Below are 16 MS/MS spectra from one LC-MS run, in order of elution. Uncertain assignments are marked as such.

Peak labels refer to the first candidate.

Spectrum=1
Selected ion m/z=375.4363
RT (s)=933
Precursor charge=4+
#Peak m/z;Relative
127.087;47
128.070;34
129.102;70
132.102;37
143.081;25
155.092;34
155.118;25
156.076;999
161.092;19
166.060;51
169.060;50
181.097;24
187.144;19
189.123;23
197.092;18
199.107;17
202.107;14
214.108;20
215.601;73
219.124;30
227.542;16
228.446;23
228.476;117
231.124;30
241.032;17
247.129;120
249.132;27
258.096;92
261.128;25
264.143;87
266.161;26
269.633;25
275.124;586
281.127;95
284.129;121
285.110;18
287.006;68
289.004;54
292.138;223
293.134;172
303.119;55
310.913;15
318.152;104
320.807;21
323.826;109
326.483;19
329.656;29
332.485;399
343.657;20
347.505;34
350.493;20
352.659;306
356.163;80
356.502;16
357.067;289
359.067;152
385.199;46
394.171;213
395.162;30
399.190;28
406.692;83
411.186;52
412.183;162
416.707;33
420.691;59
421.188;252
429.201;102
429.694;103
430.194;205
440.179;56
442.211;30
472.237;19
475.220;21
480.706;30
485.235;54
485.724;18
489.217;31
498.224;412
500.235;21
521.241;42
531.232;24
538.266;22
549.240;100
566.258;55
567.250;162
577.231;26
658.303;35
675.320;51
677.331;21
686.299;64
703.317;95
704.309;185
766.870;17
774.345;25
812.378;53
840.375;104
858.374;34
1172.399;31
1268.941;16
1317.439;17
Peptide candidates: unknown

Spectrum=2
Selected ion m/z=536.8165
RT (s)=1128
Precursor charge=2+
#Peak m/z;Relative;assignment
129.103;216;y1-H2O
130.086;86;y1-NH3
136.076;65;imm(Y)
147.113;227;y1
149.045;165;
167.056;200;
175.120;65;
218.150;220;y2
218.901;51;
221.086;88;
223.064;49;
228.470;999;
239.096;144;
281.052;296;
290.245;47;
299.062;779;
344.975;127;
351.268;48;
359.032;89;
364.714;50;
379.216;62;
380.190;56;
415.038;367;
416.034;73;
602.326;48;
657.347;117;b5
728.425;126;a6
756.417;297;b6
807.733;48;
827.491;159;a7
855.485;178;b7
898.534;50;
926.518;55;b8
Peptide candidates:
1. RHVTYVVAK, likely, 80%
2. something else, unlikely, 20%

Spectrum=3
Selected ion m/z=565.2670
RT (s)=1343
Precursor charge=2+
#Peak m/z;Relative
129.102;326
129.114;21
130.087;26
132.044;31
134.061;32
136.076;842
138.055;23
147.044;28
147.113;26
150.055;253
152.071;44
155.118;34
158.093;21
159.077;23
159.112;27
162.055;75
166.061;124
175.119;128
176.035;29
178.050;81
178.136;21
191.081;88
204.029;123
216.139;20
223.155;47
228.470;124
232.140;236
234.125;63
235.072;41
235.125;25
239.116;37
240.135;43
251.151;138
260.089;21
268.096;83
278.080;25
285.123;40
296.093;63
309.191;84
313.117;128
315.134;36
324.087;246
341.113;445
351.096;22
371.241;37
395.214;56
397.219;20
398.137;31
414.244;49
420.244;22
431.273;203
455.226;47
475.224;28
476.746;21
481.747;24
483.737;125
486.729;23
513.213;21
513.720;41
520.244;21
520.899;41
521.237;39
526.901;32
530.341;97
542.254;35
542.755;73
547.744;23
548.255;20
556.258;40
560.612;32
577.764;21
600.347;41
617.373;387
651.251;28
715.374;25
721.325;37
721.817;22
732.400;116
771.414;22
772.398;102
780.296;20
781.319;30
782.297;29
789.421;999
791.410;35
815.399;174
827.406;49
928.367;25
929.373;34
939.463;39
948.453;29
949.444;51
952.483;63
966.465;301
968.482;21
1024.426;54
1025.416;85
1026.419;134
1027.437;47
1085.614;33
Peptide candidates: none found

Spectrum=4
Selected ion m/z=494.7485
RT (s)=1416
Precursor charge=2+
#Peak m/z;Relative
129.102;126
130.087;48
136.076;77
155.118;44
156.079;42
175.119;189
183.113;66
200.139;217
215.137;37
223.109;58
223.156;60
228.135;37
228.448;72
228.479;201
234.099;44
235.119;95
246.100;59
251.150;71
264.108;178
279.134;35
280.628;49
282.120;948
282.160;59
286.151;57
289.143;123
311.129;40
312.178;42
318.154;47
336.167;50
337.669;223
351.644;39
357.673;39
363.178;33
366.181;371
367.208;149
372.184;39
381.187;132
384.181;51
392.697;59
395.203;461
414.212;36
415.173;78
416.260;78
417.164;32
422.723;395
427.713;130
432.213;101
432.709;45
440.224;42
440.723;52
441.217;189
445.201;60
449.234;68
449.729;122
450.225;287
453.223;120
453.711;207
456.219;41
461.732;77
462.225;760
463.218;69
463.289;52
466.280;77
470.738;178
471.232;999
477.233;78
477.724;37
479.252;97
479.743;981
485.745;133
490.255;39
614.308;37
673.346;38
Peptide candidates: not identified

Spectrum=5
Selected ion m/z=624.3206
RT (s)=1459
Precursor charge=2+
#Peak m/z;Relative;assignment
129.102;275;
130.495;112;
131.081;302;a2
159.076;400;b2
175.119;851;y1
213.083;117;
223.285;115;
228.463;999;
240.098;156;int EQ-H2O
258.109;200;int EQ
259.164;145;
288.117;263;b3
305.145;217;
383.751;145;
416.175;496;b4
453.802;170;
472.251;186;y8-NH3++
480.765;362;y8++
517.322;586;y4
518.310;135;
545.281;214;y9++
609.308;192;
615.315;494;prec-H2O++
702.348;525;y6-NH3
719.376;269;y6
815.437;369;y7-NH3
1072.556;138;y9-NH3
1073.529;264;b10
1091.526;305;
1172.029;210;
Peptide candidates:
1. SAEQISDSVRR, probable, 95%

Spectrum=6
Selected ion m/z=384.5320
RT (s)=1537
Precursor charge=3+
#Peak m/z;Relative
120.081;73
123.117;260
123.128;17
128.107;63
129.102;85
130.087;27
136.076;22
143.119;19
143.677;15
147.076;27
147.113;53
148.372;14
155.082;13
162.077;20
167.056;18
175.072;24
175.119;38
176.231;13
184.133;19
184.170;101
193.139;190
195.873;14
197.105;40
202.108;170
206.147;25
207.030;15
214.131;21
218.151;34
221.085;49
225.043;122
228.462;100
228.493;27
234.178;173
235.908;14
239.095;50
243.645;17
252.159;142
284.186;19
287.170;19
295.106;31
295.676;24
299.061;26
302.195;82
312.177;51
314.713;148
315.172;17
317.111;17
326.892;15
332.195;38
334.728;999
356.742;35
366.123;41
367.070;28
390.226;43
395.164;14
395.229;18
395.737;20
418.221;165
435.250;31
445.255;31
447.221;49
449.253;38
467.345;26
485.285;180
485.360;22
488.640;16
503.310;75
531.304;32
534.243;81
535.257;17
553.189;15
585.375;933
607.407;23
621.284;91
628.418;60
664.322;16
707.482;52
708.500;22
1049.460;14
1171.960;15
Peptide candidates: no reliable match

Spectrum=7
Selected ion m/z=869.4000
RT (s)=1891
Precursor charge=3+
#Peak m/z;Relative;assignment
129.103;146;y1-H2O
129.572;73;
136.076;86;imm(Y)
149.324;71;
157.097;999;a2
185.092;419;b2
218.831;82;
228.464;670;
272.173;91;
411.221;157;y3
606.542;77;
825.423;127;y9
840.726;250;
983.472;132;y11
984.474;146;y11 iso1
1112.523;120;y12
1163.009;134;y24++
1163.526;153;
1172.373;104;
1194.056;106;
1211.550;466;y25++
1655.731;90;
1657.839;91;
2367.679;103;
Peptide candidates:
1. SPPSTGSTYGSSQKEESAASGGAAYTK, possible, 60%
2. something else, possible, 40%

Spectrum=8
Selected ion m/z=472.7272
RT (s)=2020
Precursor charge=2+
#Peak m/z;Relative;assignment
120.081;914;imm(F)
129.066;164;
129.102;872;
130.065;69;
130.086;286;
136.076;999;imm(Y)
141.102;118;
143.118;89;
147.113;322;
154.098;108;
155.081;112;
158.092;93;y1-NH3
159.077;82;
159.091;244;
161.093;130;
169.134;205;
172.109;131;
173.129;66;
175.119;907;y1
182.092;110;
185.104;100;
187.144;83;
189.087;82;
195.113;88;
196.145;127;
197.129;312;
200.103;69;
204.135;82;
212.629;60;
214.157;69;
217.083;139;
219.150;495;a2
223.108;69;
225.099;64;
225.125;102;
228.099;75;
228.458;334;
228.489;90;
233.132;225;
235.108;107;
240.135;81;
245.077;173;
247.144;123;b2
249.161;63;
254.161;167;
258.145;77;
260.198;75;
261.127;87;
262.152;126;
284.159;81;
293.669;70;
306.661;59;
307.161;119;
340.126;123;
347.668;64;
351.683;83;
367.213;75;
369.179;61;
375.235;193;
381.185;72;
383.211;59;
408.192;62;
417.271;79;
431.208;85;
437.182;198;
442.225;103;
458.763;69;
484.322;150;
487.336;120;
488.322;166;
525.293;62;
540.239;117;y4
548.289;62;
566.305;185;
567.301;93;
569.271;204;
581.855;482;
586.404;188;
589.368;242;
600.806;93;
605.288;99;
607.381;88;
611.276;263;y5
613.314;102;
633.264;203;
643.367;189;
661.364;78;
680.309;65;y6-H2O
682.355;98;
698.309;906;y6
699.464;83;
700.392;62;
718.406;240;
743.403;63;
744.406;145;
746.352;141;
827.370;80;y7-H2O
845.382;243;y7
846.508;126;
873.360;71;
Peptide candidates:
1. VFSASYDR, likely, 80%
2. something else, unlikely, 20%
Another precursor seems to contribute: QIDSQKETLLSR (3+, m/z 473.26): y2 262.152, y3 375.235, y4 488.322, y5 589.368, y6 718.406, y7 846.508

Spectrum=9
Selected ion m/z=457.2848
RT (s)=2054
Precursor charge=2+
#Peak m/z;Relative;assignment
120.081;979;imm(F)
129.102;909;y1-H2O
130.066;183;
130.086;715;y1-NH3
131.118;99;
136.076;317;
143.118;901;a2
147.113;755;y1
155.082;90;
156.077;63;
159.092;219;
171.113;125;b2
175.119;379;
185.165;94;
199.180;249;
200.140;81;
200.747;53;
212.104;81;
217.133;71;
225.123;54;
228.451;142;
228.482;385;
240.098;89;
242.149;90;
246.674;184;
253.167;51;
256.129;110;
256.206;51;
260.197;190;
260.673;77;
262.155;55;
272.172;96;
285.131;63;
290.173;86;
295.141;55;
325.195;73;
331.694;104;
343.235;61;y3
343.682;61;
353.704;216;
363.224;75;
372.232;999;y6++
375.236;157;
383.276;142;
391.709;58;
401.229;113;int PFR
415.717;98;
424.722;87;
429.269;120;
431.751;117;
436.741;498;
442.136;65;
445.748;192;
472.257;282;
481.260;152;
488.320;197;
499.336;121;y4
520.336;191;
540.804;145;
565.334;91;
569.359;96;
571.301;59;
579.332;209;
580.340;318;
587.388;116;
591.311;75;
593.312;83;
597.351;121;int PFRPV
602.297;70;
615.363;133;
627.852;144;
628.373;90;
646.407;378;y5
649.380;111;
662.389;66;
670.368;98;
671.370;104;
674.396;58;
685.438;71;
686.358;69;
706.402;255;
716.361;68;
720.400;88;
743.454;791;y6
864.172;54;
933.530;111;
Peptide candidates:
1. GIPFRPVK, likely, 80%
2. something else, unlikely, 20%
Another precursor seems to contribute: ILRHEGPSAFLK (3+, m/z 456.60): y2 260.197, b3 383.276, b4 520.336, y5 565.334, b5 649.380, y6 662.389, b6 706.402

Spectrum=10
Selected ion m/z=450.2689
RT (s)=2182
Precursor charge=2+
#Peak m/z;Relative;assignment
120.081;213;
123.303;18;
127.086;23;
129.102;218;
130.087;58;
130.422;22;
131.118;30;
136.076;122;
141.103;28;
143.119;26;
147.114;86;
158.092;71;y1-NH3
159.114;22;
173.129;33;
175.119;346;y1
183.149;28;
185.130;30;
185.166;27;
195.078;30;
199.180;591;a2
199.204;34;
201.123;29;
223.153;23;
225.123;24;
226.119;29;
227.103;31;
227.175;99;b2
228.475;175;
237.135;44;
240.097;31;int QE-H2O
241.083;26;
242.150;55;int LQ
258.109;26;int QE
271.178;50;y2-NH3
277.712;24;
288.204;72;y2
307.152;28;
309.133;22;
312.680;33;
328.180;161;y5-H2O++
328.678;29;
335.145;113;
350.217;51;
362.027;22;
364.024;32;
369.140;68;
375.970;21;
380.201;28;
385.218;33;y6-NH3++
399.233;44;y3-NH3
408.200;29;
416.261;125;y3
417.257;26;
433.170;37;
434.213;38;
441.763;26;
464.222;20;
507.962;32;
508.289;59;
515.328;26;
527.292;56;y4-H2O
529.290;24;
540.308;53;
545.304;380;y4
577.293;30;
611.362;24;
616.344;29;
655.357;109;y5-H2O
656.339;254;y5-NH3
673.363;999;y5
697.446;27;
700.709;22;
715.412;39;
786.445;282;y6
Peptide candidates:
1. LLQEQLR, likely, 80%
2. LIQEQLR, unlikely, 15%
Leucine and isoleucine cannot be told apart here.

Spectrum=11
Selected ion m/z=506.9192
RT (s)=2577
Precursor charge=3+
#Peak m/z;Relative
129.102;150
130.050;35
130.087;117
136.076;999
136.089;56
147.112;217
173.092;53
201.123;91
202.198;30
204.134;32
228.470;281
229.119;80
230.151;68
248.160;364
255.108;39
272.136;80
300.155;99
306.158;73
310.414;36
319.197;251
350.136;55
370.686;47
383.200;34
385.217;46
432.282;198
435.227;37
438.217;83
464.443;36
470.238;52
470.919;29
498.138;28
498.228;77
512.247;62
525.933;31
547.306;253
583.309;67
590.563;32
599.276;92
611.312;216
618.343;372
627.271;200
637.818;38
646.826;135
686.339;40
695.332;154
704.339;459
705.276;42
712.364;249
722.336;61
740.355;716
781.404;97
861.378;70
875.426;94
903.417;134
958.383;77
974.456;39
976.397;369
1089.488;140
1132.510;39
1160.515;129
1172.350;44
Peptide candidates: no reliable match

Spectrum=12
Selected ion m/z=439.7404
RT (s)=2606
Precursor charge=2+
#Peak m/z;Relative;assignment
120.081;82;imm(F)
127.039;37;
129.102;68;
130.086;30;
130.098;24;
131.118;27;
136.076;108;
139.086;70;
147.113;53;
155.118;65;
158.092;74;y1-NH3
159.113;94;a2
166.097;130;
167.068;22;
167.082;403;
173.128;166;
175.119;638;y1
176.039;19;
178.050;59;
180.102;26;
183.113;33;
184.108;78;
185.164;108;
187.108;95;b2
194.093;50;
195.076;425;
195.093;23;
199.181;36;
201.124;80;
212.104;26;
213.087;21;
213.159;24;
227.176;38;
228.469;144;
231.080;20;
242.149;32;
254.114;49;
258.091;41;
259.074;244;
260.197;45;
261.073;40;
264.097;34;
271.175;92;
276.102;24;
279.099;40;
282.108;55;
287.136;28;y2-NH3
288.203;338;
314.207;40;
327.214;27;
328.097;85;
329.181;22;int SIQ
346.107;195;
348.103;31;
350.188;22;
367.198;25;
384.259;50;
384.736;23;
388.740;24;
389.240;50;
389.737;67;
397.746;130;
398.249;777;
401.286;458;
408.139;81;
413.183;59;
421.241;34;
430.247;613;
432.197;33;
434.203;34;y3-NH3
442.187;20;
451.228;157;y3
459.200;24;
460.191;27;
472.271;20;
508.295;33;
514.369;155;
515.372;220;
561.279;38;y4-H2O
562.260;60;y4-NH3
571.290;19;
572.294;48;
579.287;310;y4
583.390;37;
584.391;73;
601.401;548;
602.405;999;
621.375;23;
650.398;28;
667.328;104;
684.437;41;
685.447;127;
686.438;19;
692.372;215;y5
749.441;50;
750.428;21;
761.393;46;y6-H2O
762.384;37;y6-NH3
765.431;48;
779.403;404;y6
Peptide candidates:
1. VSIQFER, probable, 85%
2. something else, unlikely, 15%

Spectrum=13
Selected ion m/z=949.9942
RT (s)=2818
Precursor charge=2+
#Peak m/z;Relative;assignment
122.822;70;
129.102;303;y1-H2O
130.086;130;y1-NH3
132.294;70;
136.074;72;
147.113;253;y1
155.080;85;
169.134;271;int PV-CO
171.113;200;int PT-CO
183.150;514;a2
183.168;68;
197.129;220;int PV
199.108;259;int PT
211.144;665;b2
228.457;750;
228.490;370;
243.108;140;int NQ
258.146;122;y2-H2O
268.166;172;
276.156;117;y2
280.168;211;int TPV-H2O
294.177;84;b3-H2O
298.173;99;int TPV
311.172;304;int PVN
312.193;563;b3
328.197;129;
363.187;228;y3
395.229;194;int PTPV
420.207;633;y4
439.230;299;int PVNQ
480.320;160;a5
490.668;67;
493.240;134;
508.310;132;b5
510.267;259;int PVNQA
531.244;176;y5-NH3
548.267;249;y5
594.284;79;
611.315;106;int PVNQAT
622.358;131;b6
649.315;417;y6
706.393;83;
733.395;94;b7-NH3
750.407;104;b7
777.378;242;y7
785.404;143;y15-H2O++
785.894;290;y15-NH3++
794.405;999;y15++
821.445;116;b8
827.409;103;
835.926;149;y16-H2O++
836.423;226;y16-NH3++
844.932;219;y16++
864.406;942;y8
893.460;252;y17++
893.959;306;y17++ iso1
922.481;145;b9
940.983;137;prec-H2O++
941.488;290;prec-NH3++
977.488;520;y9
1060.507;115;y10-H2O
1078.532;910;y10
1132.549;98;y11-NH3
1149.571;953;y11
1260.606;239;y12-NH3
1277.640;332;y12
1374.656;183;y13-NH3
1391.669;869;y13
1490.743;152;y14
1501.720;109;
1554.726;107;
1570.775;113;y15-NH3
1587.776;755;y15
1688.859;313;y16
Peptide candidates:
1. LPTPVNQATLSQTQGSEK, confident, 99%

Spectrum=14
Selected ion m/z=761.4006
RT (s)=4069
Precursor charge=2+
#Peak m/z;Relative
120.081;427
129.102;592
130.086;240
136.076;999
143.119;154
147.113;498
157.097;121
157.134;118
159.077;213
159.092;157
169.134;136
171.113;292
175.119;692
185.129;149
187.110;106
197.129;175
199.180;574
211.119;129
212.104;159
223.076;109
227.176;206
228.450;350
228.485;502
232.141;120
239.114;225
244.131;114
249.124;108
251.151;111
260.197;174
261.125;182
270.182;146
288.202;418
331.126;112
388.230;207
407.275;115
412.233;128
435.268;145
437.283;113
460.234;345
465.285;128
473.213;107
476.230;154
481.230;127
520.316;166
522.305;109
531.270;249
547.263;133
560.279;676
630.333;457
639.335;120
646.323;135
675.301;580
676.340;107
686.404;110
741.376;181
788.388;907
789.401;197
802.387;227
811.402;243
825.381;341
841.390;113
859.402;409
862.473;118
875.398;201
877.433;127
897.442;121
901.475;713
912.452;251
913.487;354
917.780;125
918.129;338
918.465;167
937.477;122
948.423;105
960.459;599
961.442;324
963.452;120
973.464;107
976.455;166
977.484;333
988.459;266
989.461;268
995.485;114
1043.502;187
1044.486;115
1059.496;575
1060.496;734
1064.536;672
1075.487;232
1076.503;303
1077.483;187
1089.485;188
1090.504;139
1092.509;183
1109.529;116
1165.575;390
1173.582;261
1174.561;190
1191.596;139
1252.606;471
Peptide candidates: unassigned

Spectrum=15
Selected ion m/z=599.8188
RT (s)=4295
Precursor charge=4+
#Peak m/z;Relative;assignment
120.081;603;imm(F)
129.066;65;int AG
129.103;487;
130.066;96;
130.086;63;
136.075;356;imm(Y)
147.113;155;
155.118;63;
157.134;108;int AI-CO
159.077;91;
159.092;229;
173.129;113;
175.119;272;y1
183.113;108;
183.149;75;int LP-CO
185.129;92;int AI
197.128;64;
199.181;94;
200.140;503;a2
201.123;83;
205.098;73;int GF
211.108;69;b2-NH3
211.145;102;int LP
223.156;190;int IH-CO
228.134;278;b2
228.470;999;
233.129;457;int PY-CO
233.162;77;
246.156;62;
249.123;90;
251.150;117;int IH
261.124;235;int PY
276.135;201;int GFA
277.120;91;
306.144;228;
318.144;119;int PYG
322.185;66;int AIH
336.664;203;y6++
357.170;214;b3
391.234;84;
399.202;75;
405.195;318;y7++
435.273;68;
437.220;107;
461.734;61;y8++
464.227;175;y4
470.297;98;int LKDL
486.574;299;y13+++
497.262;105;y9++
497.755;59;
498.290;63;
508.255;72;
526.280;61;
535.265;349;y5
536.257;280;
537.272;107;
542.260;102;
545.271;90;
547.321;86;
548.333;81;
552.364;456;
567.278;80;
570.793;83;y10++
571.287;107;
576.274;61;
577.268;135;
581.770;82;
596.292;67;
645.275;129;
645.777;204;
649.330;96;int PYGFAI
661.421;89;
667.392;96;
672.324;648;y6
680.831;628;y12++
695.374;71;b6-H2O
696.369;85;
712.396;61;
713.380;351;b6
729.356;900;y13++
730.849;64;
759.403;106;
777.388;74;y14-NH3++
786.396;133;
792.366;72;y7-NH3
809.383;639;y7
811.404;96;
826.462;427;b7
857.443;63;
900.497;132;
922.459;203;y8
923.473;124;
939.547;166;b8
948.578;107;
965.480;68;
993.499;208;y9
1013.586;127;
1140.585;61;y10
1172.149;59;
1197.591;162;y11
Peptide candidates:
1. NLELKDLLPYGFAIHHAGMTR, confident, 99%

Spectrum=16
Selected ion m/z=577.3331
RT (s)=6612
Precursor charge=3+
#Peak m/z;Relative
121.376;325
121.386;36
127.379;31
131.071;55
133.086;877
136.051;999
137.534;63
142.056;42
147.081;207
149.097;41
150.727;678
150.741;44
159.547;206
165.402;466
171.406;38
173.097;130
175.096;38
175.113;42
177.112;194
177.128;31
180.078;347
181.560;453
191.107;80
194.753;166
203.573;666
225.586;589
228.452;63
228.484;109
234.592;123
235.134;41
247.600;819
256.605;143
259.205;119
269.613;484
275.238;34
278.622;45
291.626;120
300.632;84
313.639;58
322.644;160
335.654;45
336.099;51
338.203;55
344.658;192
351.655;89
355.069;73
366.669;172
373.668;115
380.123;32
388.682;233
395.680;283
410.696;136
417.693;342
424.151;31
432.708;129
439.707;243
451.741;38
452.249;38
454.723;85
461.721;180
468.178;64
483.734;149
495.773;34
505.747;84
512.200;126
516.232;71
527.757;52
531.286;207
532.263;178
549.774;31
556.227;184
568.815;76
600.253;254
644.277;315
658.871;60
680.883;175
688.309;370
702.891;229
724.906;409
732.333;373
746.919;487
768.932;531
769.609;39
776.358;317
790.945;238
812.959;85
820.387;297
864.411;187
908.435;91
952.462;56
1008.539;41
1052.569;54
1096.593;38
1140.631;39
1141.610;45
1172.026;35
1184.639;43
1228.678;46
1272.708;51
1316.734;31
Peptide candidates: no confident match

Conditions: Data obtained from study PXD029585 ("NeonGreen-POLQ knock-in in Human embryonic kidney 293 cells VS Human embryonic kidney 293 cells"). Origin (species): Homo sapiens. The sample: strain: HEK-293T; material: nuclear extract; extract: mNeonGreen-Trap immunoprecipitation. Enzyme: trypsin. The instrument in this experiment was Orbitrap Exploris 480; ions were fragmented by HCD.